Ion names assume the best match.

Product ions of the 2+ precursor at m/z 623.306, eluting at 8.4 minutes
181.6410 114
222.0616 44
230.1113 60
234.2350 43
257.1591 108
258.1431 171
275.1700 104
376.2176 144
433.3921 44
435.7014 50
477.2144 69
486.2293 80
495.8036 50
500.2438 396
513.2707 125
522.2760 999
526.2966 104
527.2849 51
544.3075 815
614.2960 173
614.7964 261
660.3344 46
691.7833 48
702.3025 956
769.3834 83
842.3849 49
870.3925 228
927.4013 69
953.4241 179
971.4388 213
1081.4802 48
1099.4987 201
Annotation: y9^2+ (522.28), b6 (702.30), y5 (544.31), DLRD internal (500.24), parent-NH3^2+ (614.80), b8 (870.39), b9 (971.44), b10 (1099.50), b9-H2O (953.42), parent-H2O^2+ (614.30), y2-NH3 (258.14), y3 (376.22), y9-H2O^2+ (513.27), y2-H2O (257.16), y5-H2O (526.30), y2 (275.17), b9-H2O^2+ (477.21), TQ internal (230.11), y5-NH3 (527.28), b8^2+ (435.70), b10-H2O (1081.48)
Ranking:
#1 SDLRDDPATQK, 99%
Modifications: none | Theoretical neutral mass: 1244.5997 Da | Intensity explained: 89% | Backbone bonds with an ion: 5 of 10 | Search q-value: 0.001 | From protein: GTP-binding protein RHO5 (RHO5, P53879) | Protein positions: 158-168 | Organism: Saccharomyces cerevisiae | Neutral mass: 1244.597 Da | Order not fixed by the main ion series: S1-D2, L3-D6, P7-A8

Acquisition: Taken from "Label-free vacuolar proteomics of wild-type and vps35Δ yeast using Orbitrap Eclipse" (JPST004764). Organism: Saccharomyces cerevisiae. Digestion enzyme: trypsin. Which instrument and fragmentation? Orbitrap Eclipse and HCD.